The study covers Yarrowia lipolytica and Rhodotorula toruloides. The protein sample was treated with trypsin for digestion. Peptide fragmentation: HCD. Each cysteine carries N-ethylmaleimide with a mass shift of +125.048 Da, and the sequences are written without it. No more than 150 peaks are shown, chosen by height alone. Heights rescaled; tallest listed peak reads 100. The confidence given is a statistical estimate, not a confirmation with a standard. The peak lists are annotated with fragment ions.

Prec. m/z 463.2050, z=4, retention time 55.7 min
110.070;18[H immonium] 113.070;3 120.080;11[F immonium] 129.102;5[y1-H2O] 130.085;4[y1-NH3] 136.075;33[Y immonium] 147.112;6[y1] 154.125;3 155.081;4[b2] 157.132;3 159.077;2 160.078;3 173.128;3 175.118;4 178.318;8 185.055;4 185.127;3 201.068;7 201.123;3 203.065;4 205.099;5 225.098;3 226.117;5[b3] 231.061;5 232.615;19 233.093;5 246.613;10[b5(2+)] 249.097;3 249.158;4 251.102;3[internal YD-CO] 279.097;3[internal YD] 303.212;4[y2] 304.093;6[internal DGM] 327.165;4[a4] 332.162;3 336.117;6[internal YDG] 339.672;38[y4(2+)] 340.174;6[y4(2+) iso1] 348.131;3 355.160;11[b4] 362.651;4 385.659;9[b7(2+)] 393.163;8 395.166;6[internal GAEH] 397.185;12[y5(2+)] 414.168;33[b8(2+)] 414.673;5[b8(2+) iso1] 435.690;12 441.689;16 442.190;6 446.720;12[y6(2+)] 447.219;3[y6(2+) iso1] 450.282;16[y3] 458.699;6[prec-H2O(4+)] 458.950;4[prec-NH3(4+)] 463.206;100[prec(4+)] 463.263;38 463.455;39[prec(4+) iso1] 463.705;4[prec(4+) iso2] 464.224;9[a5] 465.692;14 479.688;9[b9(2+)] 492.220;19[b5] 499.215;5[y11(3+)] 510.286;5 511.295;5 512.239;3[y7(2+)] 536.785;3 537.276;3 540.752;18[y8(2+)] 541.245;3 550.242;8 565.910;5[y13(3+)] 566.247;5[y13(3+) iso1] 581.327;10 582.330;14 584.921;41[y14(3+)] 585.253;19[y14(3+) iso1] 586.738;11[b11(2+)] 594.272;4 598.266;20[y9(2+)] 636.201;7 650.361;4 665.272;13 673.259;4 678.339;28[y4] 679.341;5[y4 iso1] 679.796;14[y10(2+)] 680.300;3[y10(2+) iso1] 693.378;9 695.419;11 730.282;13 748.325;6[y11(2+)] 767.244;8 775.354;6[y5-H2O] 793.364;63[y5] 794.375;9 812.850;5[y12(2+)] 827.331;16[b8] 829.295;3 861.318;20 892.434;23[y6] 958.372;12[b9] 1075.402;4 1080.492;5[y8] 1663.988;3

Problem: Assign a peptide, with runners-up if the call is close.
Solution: PGAEHYDGMVDCFRK
Assignment confidence: confident, 99%
Other possibilities: none close

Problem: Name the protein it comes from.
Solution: Mitochondrial carrier (AAT19DRAFT_10635, A0A2S9ZZB0, Rhodotorula toruloides), residues 48 to 62; number of other genes with the same peptide: 2.

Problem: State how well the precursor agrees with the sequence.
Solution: Expected m/z 463.2054; deviation -0.8 ppm.

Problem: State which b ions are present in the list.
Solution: b2, b3, b4, b5, b7, b8, b9 and b11.

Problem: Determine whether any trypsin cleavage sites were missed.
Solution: Yes: after R14 (1 in all).